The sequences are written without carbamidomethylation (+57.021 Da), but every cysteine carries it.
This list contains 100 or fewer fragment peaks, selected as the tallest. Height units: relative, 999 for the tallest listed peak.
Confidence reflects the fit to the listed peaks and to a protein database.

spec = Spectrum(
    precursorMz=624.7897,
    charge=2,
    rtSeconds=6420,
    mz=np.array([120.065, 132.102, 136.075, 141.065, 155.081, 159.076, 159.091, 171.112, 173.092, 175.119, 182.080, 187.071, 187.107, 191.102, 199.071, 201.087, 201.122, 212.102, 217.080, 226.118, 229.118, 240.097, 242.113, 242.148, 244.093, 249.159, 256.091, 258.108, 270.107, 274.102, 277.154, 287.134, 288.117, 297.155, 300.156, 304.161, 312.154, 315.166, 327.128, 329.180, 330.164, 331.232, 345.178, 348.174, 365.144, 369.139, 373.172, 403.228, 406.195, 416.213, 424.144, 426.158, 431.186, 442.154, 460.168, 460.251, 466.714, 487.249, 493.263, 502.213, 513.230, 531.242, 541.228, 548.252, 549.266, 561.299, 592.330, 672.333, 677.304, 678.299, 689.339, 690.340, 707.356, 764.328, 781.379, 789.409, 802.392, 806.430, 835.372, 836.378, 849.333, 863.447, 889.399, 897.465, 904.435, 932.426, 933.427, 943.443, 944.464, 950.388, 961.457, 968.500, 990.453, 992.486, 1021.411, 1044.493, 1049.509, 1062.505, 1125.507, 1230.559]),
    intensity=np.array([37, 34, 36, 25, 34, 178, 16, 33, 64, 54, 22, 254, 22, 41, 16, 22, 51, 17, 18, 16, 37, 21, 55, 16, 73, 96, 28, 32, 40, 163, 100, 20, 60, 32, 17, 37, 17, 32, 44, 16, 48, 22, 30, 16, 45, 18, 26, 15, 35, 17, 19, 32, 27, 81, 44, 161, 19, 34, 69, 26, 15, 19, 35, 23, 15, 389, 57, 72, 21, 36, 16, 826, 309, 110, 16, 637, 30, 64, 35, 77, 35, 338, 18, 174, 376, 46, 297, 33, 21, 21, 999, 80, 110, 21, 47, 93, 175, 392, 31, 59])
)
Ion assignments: 175.119 [y1]; 304.161 [y2]; 403.228 [y3]; 460.251 [y4]; 561.299 [y5]; 690.340 [y6]; 789.409 [y7]; 904.435 [y8]; 961.457 [y9]; 1062.505 [y10]; 187.071 [b2]; 288.117 [b3]; 460.168 [b5]; 287.134 [y2-NH3]; 672.333 [y6-H2O]; 943.443 [y9-H2O]; 1044.493 [y10-H2O]; 270.107 [b3-H2O]; 327.128 [b4-H2O]; 442.154 [b5-H2O]; 541.228 [b6-H2O]; 159.076 [a2]; 155.081 [int. AT-H2O]; 173.092 [int. AT]; 201.122 [int. VE-CO]; 229.118 [int. VE]; 256.091 [int. TGD-H2O]; 274.102 [int. TGD]; 312.154 [int. VET-H2O]; 330.164 [int. VET]; 373.172 [int. TGDV]
Assignment: DATGDVETGVER
Confidence: 99%
Lower-ranked matches: none
Monoisotopic mass: 1247.5630 Da
Explained intensity: 60%
Bond coverage: 10 of 11
Precursor neutral mass: 1247.565 Da
Order not fixed by the main ion series: D1-A2

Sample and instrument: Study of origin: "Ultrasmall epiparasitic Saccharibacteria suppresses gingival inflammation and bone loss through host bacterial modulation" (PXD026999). The biological source of the sample is Schaalia odontolytica. The sample: material: cell wall; medium: brain heart infusion (BHI) broth; time: 24 h growth; extract: mutanolysin-released cell wall proteins. Peptides were generated by digestion with trypsin. The instrument was Orbitrap Fusion.